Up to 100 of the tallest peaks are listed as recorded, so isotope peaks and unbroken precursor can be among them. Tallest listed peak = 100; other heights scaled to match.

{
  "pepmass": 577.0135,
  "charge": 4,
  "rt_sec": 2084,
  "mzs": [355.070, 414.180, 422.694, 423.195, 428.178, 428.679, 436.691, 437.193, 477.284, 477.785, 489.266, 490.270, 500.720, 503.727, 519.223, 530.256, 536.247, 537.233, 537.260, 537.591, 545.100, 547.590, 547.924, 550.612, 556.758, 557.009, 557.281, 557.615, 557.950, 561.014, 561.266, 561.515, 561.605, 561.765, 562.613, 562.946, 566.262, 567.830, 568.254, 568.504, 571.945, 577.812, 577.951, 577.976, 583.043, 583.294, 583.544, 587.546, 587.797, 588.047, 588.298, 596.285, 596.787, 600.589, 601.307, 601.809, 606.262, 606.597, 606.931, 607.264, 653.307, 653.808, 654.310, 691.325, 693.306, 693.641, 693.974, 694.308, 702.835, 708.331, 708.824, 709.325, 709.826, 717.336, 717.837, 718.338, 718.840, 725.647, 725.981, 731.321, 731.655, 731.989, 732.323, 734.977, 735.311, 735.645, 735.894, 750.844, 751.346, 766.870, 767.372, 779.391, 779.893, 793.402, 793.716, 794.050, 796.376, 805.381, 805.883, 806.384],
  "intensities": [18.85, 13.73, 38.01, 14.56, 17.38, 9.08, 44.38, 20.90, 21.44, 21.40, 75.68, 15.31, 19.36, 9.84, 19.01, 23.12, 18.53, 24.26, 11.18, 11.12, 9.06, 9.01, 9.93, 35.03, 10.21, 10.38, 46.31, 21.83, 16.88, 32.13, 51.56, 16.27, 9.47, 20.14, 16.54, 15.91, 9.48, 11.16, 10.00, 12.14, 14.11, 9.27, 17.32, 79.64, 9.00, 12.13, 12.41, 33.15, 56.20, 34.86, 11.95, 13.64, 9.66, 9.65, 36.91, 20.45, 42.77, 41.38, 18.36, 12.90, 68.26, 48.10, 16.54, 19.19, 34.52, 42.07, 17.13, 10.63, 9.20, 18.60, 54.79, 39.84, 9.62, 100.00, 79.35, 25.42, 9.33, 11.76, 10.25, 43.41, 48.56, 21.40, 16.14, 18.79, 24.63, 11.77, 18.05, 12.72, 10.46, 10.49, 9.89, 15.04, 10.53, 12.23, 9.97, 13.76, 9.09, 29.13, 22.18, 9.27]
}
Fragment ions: 428.178 is b7-NH3++, 428.679 is b7-NH3++ isotope, 436.691 is b7++, 437.193 is b7++ isotope, 489.266 is y5, 490.270 is y5 isotope, 500.720 is b8++, 503.727 is y9++, 561.014 is parent-CH4SO++++, 561.266 is parent-CH4SO++++ isotope, 561.515 is parent-CH4SO++++ 2nd isotope, 561.765 is parent-CH4SO++++ 3rd isotope, 596.285 is y11++, 596.787 is y11++ isotope, 606.262 is b15+++, 606.597 is b15+++ isotope, 606.931 is b15+++ 2nd isotope, 607.264 is b15+++ 3rd isotope, 653.307 is y12++, 653.808 is y12++ isotope, 654.310 is y12++ 2nd isotope, 691.325 is y7, 693.306 is y18+++, 693.641 is y18+++ isotope, 693.974 is y18+++ 2nd isotope, 694.308 is y18+++ 3rd isotope, 708.331 is y13-H2O++, 708.824 is y13-NH3++, 709.325 is y13-NH3++ isotope, 709.826 is y13-NH3++ 2nd isotope, 717.336 is y13++, 717.837 is y13++ isotope, 718.338 is y13++ 2nd isotope, 718.840 is y13++ 3rd isotope, 731.321 is y19+++, 731.655 is y19+++ isotope, 731.989 is y19+++ 2nd isotope, 732.323 is y19+++ 3rd isotope, 766.870 is y14++, 767.372 is y14++ isotope
Candidate sequences:
1) LNM(ox)HM(ox)NVQNGKWESDPSGTK, 99%
Formula: C95H149N29O34S2
Monoisotopic mass: 2304.0263 Da
Mass error: -0.6 ppm
Protein's organism: Mus musculus

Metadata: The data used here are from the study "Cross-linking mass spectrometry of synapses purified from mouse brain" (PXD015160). Sample: Mus musculus. Cross-linking mass spectrometry of mouse hippocampal synaptosomes cross-linked with DSSO to map synaptic protein complexes. Three biologically independent replicates were analysed, each fractionated by strong cation exchange. Sample conditions: material: hippocampal synaptosomes; treatment: DSSO cross-linking. Digestion enzyme: trypsin. Recorded with CID fragmentation (instrument: LTQ Orbitrap).